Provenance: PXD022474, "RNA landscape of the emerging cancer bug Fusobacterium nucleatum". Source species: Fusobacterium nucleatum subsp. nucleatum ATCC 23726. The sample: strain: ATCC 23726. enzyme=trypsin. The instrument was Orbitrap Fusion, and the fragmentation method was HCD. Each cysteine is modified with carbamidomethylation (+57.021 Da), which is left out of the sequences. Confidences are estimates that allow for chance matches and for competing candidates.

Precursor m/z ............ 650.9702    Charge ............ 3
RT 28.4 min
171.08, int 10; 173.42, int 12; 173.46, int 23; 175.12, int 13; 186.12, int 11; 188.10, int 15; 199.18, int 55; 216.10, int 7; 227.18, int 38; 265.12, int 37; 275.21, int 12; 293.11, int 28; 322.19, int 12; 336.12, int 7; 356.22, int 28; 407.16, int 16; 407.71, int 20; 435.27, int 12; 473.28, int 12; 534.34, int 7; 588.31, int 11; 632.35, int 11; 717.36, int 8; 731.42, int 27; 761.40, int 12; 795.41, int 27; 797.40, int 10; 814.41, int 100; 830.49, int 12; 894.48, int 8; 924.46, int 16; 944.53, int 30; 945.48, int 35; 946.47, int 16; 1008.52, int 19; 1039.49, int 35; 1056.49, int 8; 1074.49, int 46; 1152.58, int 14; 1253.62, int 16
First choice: NTDGYFTIDYEEVEKK
Match confidence: very strong
Mods: none | Chemical formula: C87H127N19O32 | Monoisotopic mass: 1949.8895 Da | Mass error: -0.3 ppm | Explained intensity: 17% | From protein: cysteine-S-conjugate beta-lyase (CJ209_04735, A0A2N6TKL6) | Species: Fusobacterium nucleatum | Precursor neutral mass: 1949.889 Da | Order not fixed by the main ion series: N1-T2, D3-F6, E12-E14
Peak identities: 188.10: a2, 216.10: b2, 275.21: y2, 632.35: y5, 761.40: y6, 924.46: y7, 1039.49: y8, 1152.58: y9, 1253.62: y10